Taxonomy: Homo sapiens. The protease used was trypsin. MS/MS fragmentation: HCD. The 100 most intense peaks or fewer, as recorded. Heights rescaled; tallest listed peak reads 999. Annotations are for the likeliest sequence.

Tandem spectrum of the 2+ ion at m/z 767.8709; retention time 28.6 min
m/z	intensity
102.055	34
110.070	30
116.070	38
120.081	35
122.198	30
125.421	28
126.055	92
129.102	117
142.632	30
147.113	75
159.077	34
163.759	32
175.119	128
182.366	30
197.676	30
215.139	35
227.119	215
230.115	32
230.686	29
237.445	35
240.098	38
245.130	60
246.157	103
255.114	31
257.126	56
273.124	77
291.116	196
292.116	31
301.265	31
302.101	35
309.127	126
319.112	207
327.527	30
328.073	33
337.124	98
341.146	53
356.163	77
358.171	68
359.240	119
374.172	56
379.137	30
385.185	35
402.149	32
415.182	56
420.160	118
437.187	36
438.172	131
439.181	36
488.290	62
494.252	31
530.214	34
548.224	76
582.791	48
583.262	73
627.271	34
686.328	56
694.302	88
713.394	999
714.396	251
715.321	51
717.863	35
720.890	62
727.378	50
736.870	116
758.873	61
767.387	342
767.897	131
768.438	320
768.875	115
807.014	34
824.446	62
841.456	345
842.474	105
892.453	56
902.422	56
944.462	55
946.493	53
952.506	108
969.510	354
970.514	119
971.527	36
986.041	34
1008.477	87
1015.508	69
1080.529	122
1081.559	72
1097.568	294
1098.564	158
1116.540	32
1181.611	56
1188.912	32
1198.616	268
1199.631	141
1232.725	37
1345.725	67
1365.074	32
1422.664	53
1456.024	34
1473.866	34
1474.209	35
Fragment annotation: y1 +R (175.119); y2 +A (246.157); y3 +L (359.240); y6 +PQE (713.394); y7 +Q (841.456); y8 +Q (969.510); y9 +Q (1097.568); y10 +T (1198.616); b2 +[Acetyl]-M[Oxidation]F (337.124); b3 +T (438.172); b2-CH4SO (273.124); b2-H2O (319.112); b3-CH4SO (374.172); b3-H2O (420.160); b4-H2O (548.224); a2 (309.127); parent-H2O^2 (758.873); int(TQ) (230.115); int(QQ) (257.126); int(TQQ) (358.171); int(QQQ) (385.185); imm E (102.055); imm F (120.081); y6 iso1 (714.396); y8 iso1 (970.514); y9 iso1 (1098.564)
Proposed peptide: [Acetyl]-M[Oxidation]FTQQQPQELAR
Confidence in the match: secure, 99%
Mods: acetylation on the N-terminus and oxidation on M1
Molecular formula: C65H103N19O22S
Monoisotopic mass: 1533.7246 Da
Precursor mass error: +1.7 ppm
Explained intensity: 47%
Backbone bonds with an ion: 8 of 11
Species: Homo sapiens
Neutral mass: 1533.727 Da
Order not fixed by the main ion series: M1-F2, P7-E9